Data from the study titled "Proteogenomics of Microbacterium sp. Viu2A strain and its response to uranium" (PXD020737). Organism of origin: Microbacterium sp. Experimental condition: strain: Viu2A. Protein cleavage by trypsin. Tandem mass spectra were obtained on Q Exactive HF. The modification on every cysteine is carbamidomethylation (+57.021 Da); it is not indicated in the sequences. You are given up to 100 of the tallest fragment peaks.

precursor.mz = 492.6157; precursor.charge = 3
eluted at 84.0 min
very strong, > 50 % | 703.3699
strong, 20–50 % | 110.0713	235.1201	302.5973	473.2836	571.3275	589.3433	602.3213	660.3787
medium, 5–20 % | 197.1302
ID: HPALVAALTEQLGR 90%
Molecular formula: C65H110N20O19
Error: -0.2 ppm
Explained intensity: 85%
Cleavages seen: 6 of 13
Protein match: ornithine aminotransferase (rocD, A0AAJ5VAC7)
Observed mass: 1474.825 Da
Ion assignments:
110.07  immonium H
235.12  b2
473.28  y4
571.33  b6-H2O
589.34  b6
602.32  y5
660.38  b7
703.37  y6